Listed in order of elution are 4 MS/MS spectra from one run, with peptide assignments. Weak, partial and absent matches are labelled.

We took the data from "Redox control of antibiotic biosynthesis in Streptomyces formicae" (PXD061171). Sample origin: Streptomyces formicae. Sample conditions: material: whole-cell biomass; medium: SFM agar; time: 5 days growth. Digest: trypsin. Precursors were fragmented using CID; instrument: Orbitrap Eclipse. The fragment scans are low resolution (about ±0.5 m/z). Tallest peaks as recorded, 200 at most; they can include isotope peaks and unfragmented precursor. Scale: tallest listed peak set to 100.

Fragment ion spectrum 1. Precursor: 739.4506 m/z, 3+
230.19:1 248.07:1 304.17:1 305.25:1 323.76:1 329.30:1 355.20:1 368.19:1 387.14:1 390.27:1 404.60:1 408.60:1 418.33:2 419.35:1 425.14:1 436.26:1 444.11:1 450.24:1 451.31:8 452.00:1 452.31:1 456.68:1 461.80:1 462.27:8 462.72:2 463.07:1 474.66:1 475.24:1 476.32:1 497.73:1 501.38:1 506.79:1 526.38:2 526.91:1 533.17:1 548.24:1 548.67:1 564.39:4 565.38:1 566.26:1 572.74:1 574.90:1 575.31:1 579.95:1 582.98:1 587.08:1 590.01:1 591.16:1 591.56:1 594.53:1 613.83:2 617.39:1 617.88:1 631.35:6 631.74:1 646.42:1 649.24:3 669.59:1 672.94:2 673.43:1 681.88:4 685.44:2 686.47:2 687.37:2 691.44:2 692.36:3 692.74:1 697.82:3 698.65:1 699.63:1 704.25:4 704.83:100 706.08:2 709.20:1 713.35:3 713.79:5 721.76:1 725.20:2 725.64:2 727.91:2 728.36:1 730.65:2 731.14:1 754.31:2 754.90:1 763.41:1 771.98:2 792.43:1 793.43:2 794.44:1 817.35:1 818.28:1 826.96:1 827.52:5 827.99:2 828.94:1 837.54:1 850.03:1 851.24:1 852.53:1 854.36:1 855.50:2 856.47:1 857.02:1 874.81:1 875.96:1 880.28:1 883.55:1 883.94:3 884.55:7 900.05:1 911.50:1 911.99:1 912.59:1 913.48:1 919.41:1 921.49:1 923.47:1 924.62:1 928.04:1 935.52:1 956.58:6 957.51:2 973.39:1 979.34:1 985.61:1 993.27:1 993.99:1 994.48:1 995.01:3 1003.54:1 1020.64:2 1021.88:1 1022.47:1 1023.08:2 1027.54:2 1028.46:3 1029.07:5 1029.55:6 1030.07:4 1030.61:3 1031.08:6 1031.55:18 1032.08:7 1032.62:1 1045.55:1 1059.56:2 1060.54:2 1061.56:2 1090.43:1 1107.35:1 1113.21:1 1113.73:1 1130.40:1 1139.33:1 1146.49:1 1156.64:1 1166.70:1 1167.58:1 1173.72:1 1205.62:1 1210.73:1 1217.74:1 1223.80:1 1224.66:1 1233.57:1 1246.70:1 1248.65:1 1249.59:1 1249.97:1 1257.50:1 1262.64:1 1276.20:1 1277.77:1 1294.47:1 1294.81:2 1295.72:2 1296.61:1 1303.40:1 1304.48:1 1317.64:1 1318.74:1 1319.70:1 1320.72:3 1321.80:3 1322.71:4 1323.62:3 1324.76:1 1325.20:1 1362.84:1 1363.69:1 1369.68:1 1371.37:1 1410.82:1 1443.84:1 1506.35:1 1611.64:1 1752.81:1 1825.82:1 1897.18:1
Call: unassigned

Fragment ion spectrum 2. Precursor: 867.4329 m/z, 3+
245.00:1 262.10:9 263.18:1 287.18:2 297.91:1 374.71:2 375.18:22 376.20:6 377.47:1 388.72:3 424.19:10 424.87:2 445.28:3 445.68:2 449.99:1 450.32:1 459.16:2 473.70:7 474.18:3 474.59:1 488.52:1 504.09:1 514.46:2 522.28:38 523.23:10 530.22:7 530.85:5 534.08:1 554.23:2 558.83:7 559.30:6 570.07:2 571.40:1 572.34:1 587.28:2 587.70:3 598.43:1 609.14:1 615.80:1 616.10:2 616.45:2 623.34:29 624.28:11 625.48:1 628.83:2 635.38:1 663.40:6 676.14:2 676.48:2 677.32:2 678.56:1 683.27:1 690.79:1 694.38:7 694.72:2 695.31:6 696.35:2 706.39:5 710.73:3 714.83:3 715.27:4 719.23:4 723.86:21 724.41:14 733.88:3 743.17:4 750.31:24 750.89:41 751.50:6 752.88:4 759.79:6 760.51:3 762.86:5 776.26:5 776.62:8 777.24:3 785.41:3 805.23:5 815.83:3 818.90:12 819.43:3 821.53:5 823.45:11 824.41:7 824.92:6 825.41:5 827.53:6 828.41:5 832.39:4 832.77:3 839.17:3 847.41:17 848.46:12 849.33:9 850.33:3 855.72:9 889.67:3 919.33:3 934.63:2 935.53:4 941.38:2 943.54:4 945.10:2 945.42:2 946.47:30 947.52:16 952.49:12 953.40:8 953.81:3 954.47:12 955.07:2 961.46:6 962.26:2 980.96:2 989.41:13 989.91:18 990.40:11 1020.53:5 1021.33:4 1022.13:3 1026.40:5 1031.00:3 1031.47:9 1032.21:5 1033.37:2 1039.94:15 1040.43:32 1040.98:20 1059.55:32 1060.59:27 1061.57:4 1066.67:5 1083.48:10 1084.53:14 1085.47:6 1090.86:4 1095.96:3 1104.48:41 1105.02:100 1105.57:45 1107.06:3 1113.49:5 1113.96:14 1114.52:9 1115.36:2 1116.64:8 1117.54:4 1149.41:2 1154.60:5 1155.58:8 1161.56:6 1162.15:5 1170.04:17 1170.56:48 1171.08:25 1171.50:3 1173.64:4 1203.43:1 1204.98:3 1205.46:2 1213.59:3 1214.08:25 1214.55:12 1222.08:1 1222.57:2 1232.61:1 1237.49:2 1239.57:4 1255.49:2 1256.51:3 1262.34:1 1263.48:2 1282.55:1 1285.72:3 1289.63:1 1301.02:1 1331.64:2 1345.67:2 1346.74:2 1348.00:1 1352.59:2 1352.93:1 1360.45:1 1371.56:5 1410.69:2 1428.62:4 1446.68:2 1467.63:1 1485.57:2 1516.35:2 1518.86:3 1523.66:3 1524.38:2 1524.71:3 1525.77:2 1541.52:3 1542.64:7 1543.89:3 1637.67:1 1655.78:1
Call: [TMTpro]-DQDIAVIGGGDTAMEEATFLSR, probability 99%
Theoretical neutral mass: 2599.2760 Da
Source protein: Thioredoxin reductase (KY5_4053, A0A291QBI7)
Protein positions: 146-167
Annotation: y2 at 262.10, y3 at 375.18, y4 at 522.28, y5 at 623.34, y6 at 694.38, y7 at 823.45, y8 at 952.49, y9 at 1083.48, y10 at 1154.60, b3 at 663.40, b5 at 847.41, b5(2+) at 424.19, b6 at 946.47, b7 at 1059.55, b8 at 1116.64, b9 at 1173.64, b12(2+) at 723.86, b14(2+) at 824.92, b17(2+) at 989.91, b18(2+) at 1040.43, b19(2+) at 1113.96, b20(2+) at 1170.56, b21(2+) at 1214.08, y16-18(2+) at 818.90, b9-18 at 1155.58, b13-18(2+) at 750.31, b19-18(2+) at 1105.02, y3 M+1 at 376.20, y4 M+1 at 523.23, y5 M+1 at 624.28, y7 M+1 at 824.41, b6 M+1 at 947.52, y8 M+1 at 953.40, b7 M+1 at 1060.59, b8 M+1 at 1117.54

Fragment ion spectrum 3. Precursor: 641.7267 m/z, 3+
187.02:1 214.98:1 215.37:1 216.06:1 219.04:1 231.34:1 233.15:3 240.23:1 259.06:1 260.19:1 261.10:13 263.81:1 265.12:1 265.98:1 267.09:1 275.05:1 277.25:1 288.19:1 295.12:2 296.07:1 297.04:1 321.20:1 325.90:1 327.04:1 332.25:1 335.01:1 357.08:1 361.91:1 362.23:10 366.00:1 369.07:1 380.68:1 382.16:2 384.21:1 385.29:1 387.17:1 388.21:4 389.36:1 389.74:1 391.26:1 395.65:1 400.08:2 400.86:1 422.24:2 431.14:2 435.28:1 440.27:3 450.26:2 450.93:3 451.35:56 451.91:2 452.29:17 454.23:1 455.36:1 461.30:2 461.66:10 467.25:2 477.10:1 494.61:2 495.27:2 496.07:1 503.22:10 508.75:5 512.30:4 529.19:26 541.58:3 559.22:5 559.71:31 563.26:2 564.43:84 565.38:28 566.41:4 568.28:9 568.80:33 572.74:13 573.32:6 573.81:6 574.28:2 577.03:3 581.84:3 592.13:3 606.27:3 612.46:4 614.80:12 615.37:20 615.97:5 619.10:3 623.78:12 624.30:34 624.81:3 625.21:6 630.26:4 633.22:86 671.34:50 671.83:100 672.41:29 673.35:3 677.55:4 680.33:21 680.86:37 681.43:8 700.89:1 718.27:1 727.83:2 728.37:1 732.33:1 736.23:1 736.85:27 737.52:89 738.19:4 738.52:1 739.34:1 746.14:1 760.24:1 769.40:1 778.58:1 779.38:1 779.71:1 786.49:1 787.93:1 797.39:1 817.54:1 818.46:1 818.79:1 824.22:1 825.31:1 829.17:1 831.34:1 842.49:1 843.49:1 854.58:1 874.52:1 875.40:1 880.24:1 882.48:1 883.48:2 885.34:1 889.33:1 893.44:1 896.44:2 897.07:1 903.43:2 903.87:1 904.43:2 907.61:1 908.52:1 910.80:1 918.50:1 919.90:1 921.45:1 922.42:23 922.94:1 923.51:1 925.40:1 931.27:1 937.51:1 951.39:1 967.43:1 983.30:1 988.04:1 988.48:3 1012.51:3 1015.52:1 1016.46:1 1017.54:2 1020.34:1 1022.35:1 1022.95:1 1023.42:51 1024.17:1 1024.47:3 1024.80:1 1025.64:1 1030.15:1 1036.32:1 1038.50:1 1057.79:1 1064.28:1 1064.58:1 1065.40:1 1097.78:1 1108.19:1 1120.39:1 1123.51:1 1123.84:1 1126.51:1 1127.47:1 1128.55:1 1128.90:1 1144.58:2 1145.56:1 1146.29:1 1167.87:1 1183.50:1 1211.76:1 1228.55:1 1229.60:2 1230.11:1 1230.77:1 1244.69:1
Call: [TMTpro]-LQDELLETLLK[TMTpro], probability 55%
Annotation: y1 at 451.35, y2 at 564.43, y3 at 677.55, b5 at 903.43, b6(2+) at 508.75, b7(2+) at 573.32, b8(2+) at 624.30, b9(2+) at 680.86, b10(2+) at 736.85, b2-17 at 529.19, b8-18(2+) at 614.80, b9-18(2+) at 671.34, a3 at 633.22, y2 M+1 at 565.38

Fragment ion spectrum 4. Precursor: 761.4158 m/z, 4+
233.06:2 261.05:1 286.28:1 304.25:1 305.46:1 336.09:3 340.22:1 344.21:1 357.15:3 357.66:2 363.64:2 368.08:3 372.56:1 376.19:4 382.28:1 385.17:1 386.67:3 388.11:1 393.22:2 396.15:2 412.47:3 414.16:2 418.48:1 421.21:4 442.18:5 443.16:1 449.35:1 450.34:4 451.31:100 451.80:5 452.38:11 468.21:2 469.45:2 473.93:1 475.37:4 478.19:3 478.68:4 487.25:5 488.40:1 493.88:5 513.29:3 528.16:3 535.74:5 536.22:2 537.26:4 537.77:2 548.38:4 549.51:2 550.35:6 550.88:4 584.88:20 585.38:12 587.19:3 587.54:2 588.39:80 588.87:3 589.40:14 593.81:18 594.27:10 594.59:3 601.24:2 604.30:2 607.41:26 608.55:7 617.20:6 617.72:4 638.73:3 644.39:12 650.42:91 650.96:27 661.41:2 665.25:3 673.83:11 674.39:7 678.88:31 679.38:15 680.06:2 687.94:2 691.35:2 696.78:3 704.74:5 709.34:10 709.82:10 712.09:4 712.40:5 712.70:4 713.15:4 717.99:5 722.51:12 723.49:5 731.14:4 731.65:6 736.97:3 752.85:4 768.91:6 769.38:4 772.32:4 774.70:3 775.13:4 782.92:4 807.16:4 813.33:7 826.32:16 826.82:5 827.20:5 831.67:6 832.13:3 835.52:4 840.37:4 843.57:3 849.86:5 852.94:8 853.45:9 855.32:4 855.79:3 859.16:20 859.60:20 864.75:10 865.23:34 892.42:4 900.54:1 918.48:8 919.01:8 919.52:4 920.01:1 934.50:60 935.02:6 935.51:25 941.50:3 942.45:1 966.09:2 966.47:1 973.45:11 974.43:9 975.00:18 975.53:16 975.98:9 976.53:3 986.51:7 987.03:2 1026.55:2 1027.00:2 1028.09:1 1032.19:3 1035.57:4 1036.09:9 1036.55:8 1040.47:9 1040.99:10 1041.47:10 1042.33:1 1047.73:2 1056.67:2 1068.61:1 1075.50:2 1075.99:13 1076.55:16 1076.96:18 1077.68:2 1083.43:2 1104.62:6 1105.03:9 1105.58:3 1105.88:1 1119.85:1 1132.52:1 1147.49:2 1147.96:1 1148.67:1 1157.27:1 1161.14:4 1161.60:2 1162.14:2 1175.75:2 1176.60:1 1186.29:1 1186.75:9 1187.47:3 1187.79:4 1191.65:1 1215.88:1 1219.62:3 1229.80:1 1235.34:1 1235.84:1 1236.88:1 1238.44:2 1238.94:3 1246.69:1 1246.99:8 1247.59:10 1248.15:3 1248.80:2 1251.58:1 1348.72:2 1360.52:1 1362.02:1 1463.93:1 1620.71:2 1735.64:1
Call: [TMTpro]-APDPSSNPYLAFSALLMAGLDGVK[TMTpro], probability 99%
Theoretical neutral mass: 3041.6393 Da
Source protein: Glutamine synthetase (KY5_2186, A0A291Q6Z0)
Protein positions: 361-384
Annotation: y1 at 451.31, y2 at 550.35, y3 at 607.41, y4 at 722.51, y5 at 835.52, y6 at 892.42, y17(2+) at 1035.57, b1 at 376.19, b3 at 588.39, b5 at 772.32, b6 at 859.60, b7 at 973.45, b10(2+) at 673.83, b11(2+) at 709.34, b13(2+) at 826.32, b15(2+) at 918.48, b16(2+) at 975.00, b17(2+) at 1040.99, b18(2+) at 1075.99, b19(2+) at 1105.03, b22(2+) at 1247.59, b14-18(2+) at 852.94, y3 M+1 at 608.55, y4 M+1 at 723.49